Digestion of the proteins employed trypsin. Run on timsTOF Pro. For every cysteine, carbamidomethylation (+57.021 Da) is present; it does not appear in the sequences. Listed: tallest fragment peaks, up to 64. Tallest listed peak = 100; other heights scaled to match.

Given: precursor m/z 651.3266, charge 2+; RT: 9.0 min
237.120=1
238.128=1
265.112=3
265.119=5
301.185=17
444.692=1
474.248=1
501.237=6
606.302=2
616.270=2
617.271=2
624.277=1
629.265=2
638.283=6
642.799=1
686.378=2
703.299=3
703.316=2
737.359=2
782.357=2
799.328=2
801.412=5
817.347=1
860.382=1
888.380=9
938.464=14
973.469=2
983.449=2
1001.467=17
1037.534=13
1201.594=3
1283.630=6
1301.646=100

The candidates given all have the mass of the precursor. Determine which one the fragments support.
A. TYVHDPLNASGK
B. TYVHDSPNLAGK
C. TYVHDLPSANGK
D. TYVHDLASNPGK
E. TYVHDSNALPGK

Select E (TYVHDSNALPGK). Counting the matched b and y ions gives 7 for A, 8 for B, 7 for C, 9 for D and 13 for E.

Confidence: 99%
Interpreted peaks: 1301.646: p, 301.185: y3, 1001.467: b9, 938.464: y9, 1037.534: y10, 888.380: b8, 501.237: b4, 801.412: y8, 265.119: b2, 703.299: b6, 686.378: y7, 983.449: b9-H2O, 799.328: b7-H2O, 973.469: a9, 616.270: b5, 860.382: a8, 817.347: b7, 237.120: a2, 444.692: b8^2